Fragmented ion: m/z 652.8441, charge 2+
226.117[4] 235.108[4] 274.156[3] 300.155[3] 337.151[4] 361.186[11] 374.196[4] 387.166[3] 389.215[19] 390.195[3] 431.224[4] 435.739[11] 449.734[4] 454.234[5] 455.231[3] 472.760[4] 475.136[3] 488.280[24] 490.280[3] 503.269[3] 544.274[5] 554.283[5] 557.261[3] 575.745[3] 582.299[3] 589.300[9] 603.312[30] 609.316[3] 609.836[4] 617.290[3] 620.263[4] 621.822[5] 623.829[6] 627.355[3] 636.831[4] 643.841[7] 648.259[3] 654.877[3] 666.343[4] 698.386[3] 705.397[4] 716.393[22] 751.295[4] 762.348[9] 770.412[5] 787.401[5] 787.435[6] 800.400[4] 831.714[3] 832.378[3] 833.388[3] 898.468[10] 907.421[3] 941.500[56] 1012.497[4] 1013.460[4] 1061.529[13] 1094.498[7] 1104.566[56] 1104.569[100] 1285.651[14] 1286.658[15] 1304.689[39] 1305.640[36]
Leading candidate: SIYAT(-h2o)ALDVGQGK (prob. 0.90)
Chemical formula: C58H93N15O19 | Theoretical neutral mass: 1303.6772 Da | Matched intensity: 53% | Bond coverage: 8 of 12 | From protein: Acylamino-acid-releasing enzyme (CCNA_02065, A0A0H3C9P9) | Location: 355-367 | Taxon: Caulobacter vibrioides | Neutral mass: 1303.674 Da
Assignments:
226.117[4](?) 235.108[4](internal YA) 274.156[3](?) 300.155[3](internal ALD) 337.151[4](?) 361.186[11](?) 374.196[4](?) 387.166[3](?) 389.215[19](y4+) 390.195[3](?) 431.224[4](?) 435.739[11](y9++) 449.734[4](?) 454.234[5](?) 455.231[3](?) 472.760[4](?) 475.136[3](?) 488.280[24](y5+) 490.280[3](?) 503.269[3](?) 544.274[5](y11-NH3++) 554.283[5](?) 557.261[3](?) 575.745[3](?) 582.299[3](?) 589.300[9](b6+) 603.312[30](y6+) 609.316[3](?) 609.836[4](?) 617.290[3](?) 620.263[4](?) 621.822[5](?) 623.829[6](?) 627.355[3](?) 636.831[4](?) 643.841[7](p-H2O++) 648.259[3](?) 654.877[3](?) 666.343[4](?) 698.386[3](y7-H2O+) 705.397[4](?) 716.393[22](y7+) 751.295[4](?) 762.348[9](?) 770.412[5](y8-NH3+) 787.401[5](?) 787.435[6](y8+) 800.400[4](?) 831.714[3](?) 832.378[3](?) 833.388[3](?) 898.468[10](b9-H2O+) 907.421[3](?) 941.500[56](y10+) 1012.497[4](?) 1013.460[4](?) 1061.529[13](?) 1094.498[7](?) 1104.566[56](?) 1104.569[100](y11+) 1285.651[14](?) 1286.658[15](?) 1304.689[39](p+) 1305.640[36](?)

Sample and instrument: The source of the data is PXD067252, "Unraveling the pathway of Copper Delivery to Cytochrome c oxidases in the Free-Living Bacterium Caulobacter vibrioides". Sample source (organism): Caulobacter vibrioides NA1000. Conditions of this sample: strain: NA1000; material: whole cells. Proteins were digested with trypsin. Acquired on timsTOF Pro.